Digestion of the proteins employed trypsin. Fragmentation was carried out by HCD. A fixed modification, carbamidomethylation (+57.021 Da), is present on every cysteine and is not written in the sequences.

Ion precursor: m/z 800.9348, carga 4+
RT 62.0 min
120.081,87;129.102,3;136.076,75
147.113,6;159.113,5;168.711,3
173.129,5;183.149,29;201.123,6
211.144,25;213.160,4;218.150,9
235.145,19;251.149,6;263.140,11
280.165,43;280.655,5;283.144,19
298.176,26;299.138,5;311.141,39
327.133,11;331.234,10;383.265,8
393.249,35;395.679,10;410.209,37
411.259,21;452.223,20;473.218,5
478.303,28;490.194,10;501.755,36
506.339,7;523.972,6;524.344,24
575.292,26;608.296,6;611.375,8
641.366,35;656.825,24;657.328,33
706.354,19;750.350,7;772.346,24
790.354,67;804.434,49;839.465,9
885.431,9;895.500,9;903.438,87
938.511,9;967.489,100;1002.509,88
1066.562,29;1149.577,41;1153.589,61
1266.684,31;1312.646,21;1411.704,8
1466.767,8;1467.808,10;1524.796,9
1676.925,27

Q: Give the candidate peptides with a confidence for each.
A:
1) IHSM(ox)ASFLVFYVIPLSIISVYYYFIAK [99%]

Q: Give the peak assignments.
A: {"120.081": "imm. F", "129.102": "y1-18", "136.076": "imm. Y", "147.113": "y1", "183.149": "internal IP-28", "201.123": "y2-17", "211.144": "internal IP", "213.160": "internal LV", "218.150": "y2", "235.145": "internal YV-28", "251.149": "b2", "263.140": "internal YV", "280.165": "internal PLS-18", "283.144": "internal FY-28", "298.176": "internal PLS", "299.138": "internal YY-28", "311.141": "internal FY", "327.133": "internal YY", "331.234": "y3", "395.679": "b7^2", "410.209": "internal VFY", "411.259": "internal IPLS", "452.223": "b8^2", "478.303": "y4", "490.194": "internal YYY", "501.755": "b9^2", "524.344": "internal PLSII", "575.292": "b10^2", "611.375": "internal PLSIIS", "641.366": "y5", "656.825": "b11^2", "657.328": "b11^2 isotope", "706.354": "b12^2", "772.346": "b7-18", "790.354": "b7", "804.434": "y6", "885.431": "b8-18", "895.500": "y15^2", "903.438": "b8", "938.511": "b9-64", "967.489": "y7", "1002.509": "b9", "1066.562": "y8", "1149.577": "b10", "1153.589": "y9", "1266.684": "y10", "1312.646": "b11", "1411.704": "b12", "1524.796": "b13", "1676.925": "y14"}

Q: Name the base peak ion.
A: The signal at m/z 967.489 corresponds to y7, namely the last 7 residues (YYYFIAK), charge 1+.

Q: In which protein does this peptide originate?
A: Gastrin-releasing peptide receptor (GRPR, P30550), residues 209 to 235.

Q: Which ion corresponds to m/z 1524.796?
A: mz=1524.796; ion=b13; description=the first 13 residues (IHSMASFLVFYVI), charge 1+

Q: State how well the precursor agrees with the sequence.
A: The calculated m/z is 800.9341, so the error is +0.9 ppm.